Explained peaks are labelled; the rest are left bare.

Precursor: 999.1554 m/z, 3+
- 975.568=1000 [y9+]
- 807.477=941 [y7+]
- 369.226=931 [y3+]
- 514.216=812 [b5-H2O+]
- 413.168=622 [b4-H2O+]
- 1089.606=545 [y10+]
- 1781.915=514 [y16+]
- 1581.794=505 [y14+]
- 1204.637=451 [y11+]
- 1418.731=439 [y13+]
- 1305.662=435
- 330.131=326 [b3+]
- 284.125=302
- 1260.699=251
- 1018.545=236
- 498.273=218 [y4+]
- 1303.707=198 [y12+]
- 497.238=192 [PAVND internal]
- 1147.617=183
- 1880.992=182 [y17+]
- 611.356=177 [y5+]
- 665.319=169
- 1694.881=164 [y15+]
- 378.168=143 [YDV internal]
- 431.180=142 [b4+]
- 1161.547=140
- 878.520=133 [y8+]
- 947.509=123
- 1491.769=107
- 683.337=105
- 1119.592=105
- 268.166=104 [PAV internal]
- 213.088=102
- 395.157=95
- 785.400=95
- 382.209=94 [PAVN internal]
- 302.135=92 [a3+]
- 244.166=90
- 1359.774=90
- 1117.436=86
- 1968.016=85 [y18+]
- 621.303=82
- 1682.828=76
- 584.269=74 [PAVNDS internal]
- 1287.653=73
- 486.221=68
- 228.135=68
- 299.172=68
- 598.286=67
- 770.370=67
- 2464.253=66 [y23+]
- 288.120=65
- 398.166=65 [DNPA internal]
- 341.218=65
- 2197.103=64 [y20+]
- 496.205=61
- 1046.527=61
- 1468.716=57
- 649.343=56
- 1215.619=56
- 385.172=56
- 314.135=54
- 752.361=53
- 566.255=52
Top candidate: (ac)-SAETTPAVNDSVSLYDVDNPAPVIEPPR 0.99
Elemental formula: C130H203N33O48
Precursor mass error: -0.5 ppm
Explained intensity: 70%
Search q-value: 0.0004
Protein match: Succinate dehydrogenase/Fumarate reductase transmembrane subunit (SRIMR7_15085, A0ABY3Z0V2)
Residues: 2-29
Order not shown by the fragments: S1-E3, P6-V8, N9-D10, P22-V23, P26-R28

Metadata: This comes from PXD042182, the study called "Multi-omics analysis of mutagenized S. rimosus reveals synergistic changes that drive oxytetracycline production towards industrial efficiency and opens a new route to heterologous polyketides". The sample originates from Streptomyces rimosus subsp. rimosus. Sample details: material: cells. Digest: trypsin. Instrument of acquisition: Q Exactive HF. These are deconvoluted peaks, so an ion of higher charge, the precursor included, can appear at its 1+ m/z.